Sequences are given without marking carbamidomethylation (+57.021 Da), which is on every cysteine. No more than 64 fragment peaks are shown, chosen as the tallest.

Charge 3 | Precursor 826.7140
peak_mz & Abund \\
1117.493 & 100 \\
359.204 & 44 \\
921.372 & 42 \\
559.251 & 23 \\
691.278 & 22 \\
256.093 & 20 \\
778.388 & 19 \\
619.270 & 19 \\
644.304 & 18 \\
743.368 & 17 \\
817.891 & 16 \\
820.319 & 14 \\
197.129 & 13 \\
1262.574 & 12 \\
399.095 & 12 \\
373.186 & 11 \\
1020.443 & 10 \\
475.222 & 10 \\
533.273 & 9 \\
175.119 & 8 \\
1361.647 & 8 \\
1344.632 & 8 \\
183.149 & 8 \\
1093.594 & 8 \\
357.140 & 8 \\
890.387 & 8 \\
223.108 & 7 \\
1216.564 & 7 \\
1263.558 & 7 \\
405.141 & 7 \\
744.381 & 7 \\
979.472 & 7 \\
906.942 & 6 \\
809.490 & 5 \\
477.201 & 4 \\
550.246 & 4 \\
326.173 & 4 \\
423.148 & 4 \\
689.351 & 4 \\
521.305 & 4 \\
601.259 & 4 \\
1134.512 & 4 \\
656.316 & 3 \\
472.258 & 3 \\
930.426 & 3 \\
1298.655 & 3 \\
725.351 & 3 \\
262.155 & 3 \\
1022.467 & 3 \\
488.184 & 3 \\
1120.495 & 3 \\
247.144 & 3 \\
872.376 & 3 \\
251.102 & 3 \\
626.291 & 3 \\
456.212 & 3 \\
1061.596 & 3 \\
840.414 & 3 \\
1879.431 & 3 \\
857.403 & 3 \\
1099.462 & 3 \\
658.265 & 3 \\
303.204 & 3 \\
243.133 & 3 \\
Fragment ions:
1117.493  y10
359.204  y3
921.372  y8
559.251  y10++
691.278  y6
619.270  b6
644.304  int(PSSPFQ)
820.319  y7
197.129  int(PV)
1262.574  b12
373.186  int(PFQ)
1020.443  y9
175.119  y1
1361.647  b13
1344.632  y12
357.140  int(DGSP)
890.387  b9
1216.564  y11
405.141  b4-H2O
550.246  y10-H2O++
423.148  b4
601.259  b6-H2O
1134.512  b11
472.258  int(PFQV)
930.426  y17++
262.155  y2
872.376  b9-H2O
251.102  a2
456.212  y4-H2O
Top candidate: YDGSPVPSSPFQVPVTEGCDPSR, 99%
Mods: only the fixed ones
Calculated monoisotopic mass: 2477.1169 Da
Error: +1.3 ppm
Matched intensity: 65%
Bonds covered: 13 of 22
Species: Homo sapiens
Stretches of unproven order: Y1-S4, P5-V6, P7-S9, P10-F11, G18-D20

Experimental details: Organism: Homo sapiens. Experimental condition: material: peripheral blood mononuclear cell nuclear extract; treatment: none (nuclear proteome); extract: nuclear extract, FASP digest; method: label-free, UPS2 spike-in. The method of fragmentation was HCD.